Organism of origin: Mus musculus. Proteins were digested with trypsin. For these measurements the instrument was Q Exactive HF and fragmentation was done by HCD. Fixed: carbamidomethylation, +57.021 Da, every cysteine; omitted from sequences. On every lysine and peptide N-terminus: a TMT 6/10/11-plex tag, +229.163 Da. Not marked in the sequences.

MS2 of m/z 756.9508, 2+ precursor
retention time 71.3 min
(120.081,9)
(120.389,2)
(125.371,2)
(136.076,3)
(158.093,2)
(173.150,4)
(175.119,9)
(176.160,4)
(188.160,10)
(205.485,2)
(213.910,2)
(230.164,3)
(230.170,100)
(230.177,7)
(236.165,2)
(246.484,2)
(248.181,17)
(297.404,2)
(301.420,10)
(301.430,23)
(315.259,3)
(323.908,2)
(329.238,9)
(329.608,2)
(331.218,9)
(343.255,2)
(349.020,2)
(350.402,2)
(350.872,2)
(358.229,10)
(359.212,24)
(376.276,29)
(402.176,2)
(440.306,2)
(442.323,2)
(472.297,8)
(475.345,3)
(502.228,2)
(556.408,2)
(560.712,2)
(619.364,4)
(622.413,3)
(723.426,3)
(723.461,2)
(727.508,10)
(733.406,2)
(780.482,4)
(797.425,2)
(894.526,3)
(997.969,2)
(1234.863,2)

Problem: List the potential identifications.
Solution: Q[+0.9840]IFNGTFVK (confident, 98%)

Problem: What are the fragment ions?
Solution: immonium F 120.081 | cleaved tag 230.170 | a1 331.218 | b1 359.212 | y1 376.276 | b2 472.297 | y2 475.345 | b3 619.364 | y3 622.413 | y4 723.461 | b4 733.406 | y5 780.482 | y6 894.526

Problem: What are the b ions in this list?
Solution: b1, b2, b3 and b4.

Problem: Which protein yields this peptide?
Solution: Large ribosomal subunit protein uL30 (Rpl7, P14148), residues 138 to 146.